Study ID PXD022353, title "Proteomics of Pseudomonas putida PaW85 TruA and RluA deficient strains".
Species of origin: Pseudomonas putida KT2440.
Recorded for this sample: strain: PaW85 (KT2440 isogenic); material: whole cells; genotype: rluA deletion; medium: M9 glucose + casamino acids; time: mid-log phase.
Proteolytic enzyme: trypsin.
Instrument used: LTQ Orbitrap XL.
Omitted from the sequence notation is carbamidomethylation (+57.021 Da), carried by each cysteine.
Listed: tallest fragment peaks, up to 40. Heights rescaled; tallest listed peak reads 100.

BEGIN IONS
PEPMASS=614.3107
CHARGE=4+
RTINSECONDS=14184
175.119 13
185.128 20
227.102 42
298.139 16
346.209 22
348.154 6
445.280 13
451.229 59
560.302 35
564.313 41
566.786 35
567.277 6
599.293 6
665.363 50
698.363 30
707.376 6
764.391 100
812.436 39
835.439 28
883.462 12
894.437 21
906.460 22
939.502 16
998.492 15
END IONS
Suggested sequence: ALFEAYQALIDSPEAAGFDVAQK, probability 90%
Chemical formula: C112H168N26O36
Calculated mass: 2453.2115 Da
Precursor mass error: +0.9 ppm
Cleavages seen: 10 of 22
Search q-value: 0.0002
Order not shown by the fragments: A1-L2, F3-A8, L9-S12, P13-E14, A21-K23
Fragment annotation:
764.391  y7
227.102  int. PE
566.786  y11²⁺
560.302  y5
835.439  y8
346.209  y3
906.460  y9
894.437  b8
185.128  b2
298.139  int. PEA
445.280  y4
348.154  int. FEA
707.376  y6